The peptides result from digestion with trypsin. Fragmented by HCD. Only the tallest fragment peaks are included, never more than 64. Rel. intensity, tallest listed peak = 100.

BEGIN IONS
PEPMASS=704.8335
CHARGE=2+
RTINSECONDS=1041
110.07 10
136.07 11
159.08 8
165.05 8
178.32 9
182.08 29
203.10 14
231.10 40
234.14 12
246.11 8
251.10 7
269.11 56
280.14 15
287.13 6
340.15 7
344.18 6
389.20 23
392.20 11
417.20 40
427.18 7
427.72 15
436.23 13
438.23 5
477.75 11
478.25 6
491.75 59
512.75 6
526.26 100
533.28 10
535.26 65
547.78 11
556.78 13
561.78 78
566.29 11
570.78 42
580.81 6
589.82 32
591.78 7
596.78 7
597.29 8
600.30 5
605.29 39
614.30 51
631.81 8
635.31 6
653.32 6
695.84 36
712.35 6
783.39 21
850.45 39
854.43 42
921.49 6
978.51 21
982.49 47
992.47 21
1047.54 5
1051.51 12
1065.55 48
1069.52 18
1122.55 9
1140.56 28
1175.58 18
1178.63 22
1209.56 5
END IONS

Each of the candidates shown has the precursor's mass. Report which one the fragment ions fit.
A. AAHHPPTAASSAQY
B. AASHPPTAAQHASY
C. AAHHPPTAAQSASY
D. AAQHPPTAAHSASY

C - AAHHPPTAAQSASY.

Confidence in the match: very strong, 99%
Explained peaks: 110.07 imm(H), 136.07 imm(Y), 159.08 internal SA, 182.08 y1+, 246.11 internal SAS, 251.10 y2-H2O+, 269.11 y2+, 280.14 b3+, 287.13 internal AQS, 340.15 y3+, 389.20 a4+, 392.20 b8++, 417.20 b4+, 427.18 y4+, 427.72 b9++, 438.23 internal PPTAA, 491.75 b10++, 526.26 b11-H2O++, 535.26 b11++, 561.78 b12-H2O++, 566.29 internal PPTAAQ, 570.78 b12++, 605.29 b13-H2O++, 614.30 b13++, 712.35 b7+, 783.39 b8+, 854.43 b9+, 982.49 b10+, 992.47 y10+, 1051.51 b11-H2O+, 1069.52 b11+, 1122.55 b12-H2O+, 1140.56 b12+